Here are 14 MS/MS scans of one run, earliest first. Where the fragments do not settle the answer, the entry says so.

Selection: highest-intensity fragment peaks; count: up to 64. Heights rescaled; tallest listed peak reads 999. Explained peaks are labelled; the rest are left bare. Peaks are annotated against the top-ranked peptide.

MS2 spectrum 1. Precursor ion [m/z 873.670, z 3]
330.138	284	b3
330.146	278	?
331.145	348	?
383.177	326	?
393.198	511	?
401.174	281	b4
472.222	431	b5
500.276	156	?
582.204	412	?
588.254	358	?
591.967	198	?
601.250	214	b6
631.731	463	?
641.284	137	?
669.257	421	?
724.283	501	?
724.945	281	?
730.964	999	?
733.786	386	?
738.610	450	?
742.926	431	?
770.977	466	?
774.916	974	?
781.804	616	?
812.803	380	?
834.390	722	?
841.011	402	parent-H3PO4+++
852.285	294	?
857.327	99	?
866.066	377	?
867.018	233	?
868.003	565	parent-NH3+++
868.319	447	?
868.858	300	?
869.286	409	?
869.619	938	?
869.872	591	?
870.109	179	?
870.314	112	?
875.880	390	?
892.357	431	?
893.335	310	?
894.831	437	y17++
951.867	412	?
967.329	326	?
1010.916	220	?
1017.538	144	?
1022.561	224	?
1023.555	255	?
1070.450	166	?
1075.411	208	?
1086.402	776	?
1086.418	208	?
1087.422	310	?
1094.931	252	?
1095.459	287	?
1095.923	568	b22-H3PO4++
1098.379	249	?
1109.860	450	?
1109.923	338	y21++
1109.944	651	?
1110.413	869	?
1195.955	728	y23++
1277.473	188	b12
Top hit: NNTAAETEDDESDGEDRGGGTS[Phospho]GVR, 45%; or NNTAAETEDDESDGEDRGGGT[Phospho]SGVR, 25%; or NNTAAETEDDES[Phospho]DGEDRGGGTSGVR, 20%
Protein: Isoform 2 of Nipped-B-like protein (NIPBL, Q6KC79-2) | Observed mass: 2617.988 Da

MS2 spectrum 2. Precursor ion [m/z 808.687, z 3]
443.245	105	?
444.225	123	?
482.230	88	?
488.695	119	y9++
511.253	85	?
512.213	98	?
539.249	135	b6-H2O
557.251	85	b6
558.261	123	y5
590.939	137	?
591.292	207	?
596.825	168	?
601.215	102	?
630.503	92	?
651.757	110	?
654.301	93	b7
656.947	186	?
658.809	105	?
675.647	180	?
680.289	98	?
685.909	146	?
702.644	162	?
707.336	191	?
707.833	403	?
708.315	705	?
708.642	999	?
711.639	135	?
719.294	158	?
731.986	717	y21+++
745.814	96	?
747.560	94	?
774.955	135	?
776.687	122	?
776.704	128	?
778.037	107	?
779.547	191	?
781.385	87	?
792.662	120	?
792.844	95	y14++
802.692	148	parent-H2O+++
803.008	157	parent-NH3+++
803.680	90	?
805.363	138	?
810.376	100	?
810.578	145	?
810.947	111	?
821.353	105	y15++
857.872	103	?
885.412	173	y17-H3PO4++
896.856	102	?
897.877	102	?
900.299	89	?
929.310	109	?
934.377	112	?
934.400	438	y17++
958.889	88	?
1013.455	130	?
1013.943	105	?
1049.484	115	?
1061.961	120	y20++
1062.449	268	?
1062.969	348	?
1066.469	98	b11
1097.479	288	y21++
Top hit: TEAPGTPEGPEPERPS[Phospho]PGDGNPR, 99%
Calculated mass: 2423.0391 Da | Intensity explained: 26% | Backbone bonds with an ion: 9 of 22 | Protein: Solute carrier family 12 member 7 (SLC12A7, Q9Y666) | Observed mass: 2423.039 Da

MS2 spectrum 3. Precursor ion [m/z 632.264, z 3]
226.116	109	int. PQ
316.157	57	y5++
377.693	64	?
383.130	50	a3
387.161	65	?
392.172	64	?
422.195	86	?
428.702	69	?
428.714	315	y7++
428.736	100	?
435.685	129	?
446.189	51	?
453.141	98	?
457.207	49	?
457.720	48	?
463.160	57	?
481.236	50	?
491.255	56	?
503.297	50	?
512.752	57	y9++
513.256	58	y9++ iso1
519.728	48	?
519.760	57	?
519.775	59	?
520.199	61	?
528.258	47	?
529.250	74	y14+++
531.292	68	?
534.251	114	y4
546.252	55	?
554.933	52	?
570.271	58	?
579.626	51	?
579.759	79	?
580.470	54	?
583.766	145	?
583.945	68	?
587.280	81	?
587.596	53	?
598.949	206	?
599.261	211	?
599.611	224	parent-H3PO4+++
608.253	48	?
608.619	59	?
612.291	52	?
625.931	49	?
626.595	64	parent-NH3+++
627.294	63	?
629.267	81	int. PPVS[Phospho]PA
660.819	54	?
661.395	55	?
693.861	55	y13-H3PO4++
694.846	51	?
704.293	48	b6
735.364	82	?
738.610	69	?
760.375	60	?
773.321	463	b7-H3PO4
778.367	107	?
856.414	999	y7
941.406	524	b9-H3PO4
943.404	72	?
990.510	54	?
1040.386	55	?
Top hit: T[Phospho]QTPPVS[Phospho]PAPQPTEER, 50%; or TQT[Phospho]PPVS[Phospho]PAPQPTEER, 30%; or T[Phospho]QT[Phospho]PPVSPAPQPTEER, 10%
Protein: Src substrate cortactin (CTTN, Q14247) | Observed mass: 1893.770 Da

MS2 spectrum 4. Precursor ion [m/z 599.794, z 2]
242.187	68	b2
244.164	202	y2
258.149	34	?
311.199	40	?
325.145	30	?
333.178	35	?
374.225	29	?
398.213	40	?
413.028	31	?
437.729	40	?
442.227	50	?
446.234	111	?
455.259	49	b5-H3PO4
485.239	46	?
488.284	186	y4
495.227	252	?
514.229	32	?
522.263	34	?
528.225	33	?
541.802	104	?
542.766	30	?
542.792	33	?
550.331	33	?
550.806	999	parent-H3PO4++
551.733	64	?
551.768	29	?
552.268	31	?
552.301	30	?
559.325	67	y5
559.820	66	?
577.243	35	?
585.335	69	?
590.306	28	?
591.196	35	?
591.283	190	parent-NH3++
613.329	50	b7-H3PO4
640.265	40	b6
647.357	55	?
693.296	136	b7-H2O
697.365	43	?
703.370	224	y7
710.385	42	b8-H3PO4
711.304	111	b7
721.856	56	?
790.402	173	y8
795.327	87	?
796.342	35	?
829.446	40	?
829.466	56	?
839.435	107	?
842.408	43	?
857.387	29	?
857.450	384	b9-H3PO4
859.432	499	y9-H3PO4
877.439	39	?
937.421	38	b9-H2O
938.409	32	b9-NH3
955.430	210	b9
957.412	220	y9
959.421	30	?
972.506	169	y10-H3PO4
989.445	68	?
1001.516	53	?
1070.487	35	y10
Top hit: KIS[Phospho]SGSAPFPK, 90%; or KISS[Phospho]GSAPFPK, 10%
Calculated mass: 1197.5795 Da | Intensity explained: 66% | Backbone bonds with an ion: 7 of 10 | Protein: Protein sprouty homolog 3 (SPRY3, O43610) | Observed mass: 1197.573 Da

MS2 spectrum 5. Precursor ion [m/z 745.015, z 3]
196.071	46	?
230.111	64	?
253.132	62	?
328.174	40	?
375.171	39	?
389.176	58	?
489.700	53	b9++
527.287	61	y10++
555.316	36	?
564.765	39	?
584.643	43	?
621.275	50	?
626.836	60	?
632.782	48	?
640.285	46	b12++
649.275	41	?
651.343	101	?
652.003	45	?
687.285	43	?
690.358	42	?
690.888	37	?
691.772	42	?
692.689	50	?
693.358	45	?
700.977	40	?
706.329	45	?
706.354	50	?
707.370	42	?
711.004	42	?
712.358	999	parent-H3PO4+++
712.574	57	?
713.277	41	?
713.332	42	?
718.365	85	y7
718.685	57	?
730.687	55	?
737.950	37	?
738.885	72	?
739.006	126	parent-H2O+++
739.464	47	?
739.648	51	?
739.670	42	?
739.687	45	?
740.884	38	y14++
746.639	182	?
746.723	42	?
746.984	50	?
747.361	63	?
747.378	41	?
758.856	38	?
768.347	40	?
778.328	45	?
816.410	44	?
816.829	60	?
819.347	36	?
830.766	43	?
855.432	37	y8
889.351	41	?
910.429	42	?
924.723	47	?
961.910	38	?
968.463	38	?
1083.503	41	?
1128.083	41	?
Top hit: S[Phospho]DGGVKEPQTTVVHNATDGIK, 85%; or something unlisted, 15%
Calculated mass: 2232.0424 Da | Intensity explained: 34% | Backbone bonds with an ion: 6 of 20 | Protein: Isoform 3 of Calcium/calmodulin-dependent protein kinase type II subunit gamma (CAMK2G, Q13555-3) | Observed mass: 2232.023 Da

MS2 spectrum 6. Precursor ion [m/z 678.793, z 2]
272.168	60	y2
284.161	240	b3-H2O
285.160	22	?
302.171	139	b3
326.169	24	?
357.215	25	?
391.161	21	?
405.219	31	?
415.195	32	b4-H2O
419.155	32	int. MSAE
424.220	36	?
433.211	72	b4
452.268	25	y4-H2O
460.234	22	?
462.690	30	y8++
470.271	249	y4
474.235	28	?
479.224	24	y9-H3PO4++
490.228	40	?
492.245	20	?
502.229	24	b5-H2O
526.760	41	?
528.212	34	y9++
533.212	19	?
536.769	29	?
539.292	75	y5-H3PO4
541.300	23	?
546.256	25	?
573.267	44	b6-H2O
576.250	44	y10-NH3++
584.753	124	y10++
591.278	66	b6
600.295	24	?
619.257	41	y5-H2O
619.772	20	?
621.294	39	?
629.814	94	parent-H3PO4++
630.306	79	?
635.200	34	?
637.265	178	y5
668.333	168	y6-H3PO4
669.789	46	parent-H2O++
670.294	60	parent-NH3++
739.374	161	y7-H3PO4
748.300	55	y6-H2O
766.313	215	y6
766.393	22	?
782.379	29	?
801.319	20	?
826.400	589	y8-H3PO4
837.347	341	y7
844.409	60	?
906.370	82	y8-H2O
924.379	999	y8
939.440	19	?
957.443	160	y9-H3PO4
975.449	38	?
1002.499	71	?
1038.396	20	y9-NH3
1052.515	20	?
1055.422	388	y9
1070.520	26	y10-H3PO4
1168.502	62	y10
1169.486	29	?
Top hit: TSLMSAES[Phospho]PTPR, 95%
Calculated mass: 1355.5792 Da | Intensity explained: 85% | Backbone bonds with an ion: 8 of 11 | Protein: Presenilin-2 (PSEN2, P49810) | Observed mass: 1355.571 Da

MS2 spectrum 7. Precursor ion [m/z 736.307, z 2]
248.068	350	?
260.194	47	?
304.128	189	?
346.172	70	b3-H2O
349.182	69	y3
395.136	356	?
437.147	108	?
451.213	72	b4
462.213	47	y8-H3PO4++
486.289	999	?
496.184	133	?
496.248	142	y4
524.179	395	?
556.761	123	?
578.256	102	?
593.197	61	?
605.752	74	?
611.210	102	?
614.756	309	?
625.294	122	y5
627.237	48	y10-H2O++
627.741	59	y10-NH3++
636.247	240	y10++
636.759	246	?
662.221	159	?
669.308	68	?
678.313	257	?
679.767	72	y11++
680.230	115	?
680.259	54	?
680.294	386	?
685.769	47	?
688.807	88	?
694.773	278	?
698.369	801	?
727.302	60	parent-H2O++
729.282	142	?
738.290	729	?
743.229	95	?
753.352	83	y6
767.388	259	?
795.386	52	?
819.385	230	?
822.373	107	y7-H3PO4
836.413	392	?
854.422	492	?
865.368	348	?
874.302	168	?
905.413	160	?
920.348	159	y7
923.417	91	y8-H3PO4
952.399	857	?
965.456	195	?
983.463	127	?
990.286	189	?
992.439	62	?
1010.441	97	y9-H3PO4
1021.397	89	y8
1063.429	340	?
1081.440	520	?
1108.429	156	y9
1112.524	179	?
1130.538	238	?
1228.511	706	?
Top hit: LSYSTS[Phospho]QEFSSR, 90%
Calculated mass: 1470.6028 Da | Intensity explained: 13% | Backbone bonds with an ion: 9 of 11 | Protein: Protein FAM171A1 (FAM171A1, Q5VUB5) | Observed mass: 1470.599 Da

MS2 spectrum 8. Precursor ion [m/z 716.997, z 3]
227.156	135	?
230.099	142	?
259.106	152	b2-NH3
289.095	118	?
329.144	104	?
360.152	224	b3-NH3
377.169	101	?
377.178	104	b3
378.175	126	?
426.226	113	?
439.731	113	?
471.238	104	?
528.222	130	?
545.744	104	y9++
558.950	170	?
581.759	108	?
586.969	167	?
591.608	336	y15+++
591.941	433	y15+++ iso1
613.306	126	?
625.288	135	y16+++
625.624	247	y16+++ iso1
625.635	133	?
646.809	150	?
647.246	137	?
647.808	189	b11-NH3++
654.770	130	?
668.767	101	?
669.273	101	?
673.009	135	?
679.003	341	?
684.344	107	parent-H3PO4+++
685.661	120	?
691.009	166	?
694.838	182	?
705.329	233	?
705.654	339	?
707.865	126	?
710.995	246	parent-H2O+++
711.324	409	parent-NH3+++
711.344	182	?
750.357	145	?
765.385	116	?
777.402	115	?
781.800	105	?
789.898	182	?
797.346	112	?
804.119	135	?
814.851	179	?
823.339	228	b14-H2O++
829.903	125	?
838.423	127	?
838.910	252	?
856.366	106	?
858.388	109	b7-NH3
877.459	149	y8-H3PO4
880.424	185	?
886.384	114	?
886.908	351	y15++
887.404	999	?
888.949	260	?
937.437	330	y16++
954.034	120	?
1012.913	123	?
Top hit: QFTPC[Carbamidomethyl]QLLADHANS[Phospho]PNKK, 60%; or something unlisted, 40%
Observed mass: 2147.969 Da

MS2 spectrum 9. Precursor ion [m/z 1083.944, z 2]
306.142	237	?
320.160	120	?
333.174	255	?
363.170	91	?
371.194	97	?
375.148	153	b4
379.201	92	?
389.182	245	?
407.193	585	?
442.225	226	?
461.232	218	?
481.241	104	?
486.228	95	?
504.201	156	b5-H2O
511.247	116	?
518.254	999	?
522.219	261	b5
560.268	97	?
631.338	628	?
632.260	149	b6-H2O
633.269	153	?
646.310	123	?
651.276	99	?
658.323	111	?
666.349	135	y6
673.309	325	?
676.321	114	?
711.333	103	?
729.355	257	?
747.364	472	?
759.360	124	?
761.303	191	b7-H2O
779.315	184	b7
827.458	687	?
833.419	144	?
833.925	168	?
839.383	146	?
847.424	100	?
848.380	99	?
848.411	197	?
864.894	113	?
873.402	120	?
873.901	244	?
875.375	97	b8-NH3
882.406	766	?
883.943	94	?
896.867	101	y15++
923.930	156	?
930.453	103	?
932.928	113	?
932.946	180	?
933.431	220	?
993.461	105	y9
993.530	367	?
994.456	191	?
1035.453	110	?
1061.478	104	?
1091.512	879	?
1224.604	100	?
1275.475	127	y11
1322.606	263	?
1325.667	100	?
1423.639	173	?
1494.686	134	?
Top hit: SASEFQELDS[Phospho]PDDTM[Oxidation]GTIK, 90%
Calculated mass: 2165.8712 Da | Intensity explained: 12% | Backbone bonds with an ion: 6 of 18 | Protein: Mitogen-activated protein kinase kinase kinase kinase 2 (MAP4K2, Q12851) | Observed mass: 2165.873 Da

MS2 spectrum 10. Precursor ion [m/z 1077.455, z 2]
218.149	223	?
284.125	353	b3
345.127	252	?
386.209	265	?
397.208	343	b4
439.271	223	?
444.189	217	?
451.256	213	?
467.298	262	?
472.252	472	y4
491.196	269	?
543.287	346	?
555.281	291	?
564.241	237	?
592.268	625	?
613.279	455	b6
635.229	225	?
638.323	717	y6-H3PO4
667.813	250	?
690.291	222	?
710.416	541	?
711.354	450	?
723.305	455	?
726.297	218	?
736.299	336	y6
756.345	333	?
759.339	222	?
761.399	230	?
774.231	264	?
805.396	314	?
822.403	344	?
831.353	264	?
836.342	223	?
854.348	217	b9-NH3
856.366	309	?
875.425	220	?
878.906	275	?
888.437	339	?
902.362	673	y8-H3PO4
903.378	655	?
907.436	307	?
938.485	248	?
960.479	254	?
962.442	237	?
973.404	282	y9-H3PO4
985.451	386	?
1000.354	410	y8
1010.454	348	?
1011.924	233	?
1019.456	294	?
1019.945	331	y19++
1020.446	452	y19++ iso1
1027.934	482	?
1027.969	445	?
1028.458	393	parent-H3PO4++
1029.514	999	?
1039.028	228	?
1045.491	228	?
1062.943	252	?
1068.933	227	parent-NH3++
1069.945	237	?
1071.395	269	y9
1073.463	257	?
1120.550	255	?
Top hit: DPALDTNGSLVAPS[Phospho]PS[Phospho]PEAR, 90%
Calculated mass: 2152.9079 Da | Intensity explained: 28% | Backbone bonds with an ion: 8 of 19 | Protein: LIM domain-binding protein 3 (LDB3, O75112) | Observed mass: 2152.895 Da

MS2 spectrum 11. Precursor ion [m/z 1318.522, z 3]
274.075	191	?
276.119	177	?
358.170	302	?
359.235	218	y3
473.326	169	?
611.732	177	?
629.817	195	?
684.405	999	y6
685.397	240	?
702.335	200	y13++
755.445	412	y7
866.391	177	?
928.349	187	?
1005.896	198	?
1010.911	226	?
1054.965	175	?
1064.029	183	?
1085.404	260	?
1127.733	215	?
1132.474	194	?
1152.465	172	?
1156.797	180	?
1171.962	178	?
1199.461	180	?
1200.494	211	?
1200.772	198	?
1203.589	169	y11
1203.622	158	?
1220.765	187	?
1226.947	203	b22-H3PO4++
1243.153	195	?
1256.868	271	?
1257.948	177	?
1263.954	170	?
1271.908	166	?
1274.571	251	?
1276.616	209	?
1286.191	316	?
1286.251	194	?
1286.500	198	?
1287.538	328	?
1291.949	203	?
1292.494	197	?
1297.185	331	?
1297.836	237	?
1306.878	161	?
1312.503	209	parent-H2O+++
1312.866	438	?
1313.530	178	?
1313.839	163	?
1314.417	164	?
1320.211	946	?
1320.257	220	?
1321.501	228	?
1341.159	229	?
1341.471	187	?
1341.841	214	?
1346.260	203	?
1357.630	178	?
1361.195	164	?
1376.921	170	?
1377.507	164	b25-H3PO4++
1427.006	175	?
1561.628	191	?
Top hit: IDEPST[Phospho]PYHSM[Oxidation]MGDDEDAC[Carbamidomethyl]SDTEATEAM[Oxidation]APDILAR, 20%; or IDEPS[Phospho]TPYHSM[Oxidation]MGDDEDAC[Carbamidomethyl]SDTEATEAM[Oxidation]APDILAR, 15%; or IDEPSTPYHS[Phospho]M[Oxidation]MGDDEDAC[Carbamidomethyl]SDTEATEAM[Oxidation]APDILAR, 5%; or IDEPSTPYHS[Phospho]MM[Oxidation]GDDEDAC[Carbamidomethyl]SDTEATEAM[Oxidation]APDILAR, 5%; or something unlisted, 55%
Observed mass: 3952.544 Da

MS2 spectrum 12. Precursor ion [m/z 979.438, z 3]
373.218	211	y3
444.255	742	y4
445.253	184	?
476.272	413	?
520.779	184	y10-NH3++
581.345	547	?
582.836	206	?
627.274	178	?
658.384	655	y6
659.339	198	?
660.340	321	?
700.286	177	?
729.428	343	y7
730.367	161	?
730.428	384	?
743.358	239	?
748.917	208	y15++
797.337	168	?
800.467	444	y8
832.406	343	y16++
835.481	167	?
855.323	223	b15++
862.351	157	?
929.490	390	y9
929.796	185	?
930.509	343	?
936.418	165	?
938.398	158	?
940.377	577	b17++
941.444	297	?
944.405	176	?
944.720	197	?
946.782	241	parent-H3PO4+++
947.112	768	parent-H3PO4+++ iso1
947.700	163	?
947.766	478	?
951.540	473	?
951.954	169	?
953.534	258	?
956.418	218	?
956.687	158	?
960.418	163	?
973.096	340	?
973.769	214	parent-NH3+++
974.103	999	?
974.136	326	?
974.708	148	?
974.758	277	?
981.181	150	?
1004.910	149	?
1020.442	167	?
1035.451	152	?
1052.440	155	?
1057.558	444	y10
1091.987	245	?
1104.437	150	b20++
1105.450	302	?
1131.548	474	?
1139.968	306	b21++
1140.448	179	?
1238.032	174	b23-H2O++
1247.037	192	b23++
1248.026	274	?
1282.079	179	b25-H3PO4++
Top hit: ELDDDERDVDAS[Phospho]PTAGLQEAATLAPTR, 85%; or something unlisted, 15%
Calculated mass: 2935.3084 Da | Intensity explained: 38% | Backbone bonds with an ion: 10 of 26 | Protein: Piezo-type mechanosensitive ion channel component 1 (PIEZO1, Q92508) | Observed mass: 2935.292 Da

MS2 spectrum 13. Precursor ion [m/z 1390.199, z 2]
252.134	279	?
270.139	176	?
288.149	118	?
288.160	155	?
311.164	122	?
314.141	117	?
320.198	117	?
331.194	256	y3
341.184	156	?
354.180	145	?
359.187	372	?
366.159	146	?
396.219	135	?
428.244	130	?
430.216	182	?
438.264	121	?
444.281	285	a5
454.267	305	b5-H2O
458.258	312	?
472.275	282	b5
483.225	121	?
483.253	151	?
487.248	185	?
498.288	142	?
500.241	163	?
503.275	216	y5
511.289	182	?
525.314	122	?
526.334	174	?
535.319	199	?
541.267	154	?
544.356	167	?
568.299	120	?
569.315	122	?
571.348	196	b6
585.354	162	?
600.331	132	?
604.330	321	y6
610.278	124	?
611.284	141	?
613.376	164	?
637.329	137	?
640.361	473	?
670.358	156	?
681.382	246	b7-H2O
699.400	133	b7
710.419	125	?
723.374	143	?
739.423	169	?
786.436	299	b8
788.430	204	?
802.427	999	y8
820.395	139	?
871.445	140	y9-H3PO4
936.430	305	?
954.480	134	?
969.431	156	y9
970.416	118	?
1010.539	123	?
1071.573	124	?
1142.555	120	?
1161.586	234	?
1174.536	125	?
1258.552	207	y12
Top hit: ISTVAVQSVNAGAPLITSTS[Phospho]PTTATSPK, 85%; or something unlisted, 15%
Calculated mass: 2778.4052 Da | Intensity explained: 33% | Backbone bonds with an ion: 10 of 27 | Protein: ETS-related transcription factor Elf-2 (ELF2, Q15723) | Observed mass: 2778.383 Da

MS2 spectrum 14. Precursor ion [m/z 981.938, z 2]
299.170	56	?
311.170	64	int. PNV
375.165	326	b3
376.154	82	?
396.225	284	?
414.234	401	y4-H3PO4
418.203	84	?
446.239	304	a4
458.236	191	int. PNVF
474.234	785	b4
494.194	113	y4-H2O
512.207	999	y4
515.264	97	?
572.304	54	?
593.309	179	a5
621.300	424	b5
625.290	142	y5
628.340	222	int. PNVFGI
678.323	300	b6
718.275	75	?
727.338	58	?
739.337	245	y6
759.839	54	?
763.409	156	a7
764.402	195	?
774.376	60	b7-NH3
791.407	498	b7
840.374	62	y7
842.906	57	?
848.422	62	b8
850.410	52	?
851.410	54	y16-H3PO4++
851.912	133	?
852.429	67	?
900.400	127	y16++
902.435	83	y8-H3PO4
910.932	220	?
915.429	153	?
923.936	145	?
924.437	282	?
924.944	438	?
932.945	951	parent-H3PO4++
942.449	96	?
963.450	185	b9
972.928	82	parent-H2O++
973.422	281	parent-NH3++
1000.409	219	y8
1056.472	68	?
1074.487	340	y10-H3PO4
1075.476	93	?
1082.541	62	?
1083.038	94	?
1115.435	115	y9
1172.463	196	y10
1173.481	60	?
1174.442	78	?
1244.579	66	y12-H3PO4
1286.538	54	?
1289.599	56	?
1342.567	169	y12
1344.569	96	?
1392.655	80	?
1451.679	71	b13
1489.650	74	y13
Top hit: YPNVFGIGDC[Carbamidomethyl]TNLPTS[Phospho]K, 85%; or YPNVFGIGDC[Carbamidomethyl]TNLPT[Phospho]SK, 15%
Calculated mass: 1961.8594 Da | Intensity explained: 71% | Backbone bonds with an ion: 12 of 16 | Protein: Sulfide:quinone oxidoreductase, mitochondrial (SQOR, Q9Y6N5) | Observed mass: 1961.861 Da

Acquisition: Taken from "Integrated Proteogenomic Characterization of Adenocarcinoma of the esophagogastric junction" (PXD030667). Sample organism: Homo sapiens. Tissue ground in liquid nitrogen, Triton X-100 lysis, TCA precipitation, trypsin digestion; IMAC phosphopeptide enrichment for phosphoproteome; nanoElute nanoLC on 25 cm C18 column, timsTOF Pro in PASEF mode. Protease for the digest: trypsin.